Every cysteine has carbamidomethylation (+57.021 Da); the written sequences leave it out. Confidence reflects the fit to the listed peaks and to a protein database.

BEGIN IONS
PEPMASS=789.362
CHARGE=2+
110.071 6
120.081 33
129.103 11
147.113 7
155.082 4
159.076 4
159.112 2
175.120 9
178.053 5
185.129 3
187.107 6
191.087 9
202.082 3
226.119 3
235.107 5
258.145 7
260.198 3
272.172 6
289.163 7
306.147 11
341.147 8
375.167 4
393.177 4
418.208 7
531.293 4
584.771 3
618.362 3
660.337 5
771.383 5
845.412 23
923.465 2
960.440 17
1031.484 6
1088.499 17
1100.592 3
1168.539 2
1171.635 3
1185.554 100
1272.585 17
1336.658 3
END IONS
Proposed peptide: TGFSPGADGQEIENR [0.99]
Modified residues: none | Molecular formula: C65H100N20O26 | Theoretical neutral mass: 1576.7118 Da | Matched intensity: 77% | Protein: Secreted protein (SRIMR7_19635, A0ABY3Z7E8) | Location: 109-123
Labelled peaks:
mz,ion
120.081,imm. F
155.082,int. PG
159.076,b2
175.120,y1
226.119,int. PGA
235.107,int. FS
289.163,y2
306.147,b3
341.147,int. PGAD
375.167,b4-H2O
393.177,b4
418.208,y3
531.293,y4
584.771,y11-NH3^2+
660.337,y5
845.412,y7
960.440,y8
1031.484,y9
1088.499,y10
1168.539,y11-NH3
1185.554,y11
1272.585,y12

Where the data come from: The analysed material came from Streptomyces rimosus subsp. rimosus. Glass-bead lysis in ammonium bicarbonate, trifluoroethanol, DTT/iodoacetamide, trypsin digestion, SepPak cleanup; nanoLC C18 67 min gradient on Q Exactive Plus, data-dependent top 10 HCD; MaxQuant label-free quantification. The sample: material: cells. Protein digestion was performed with trypsin. Processing: isotope clusters collapsed and converted to charge 1; other peaks left as measured.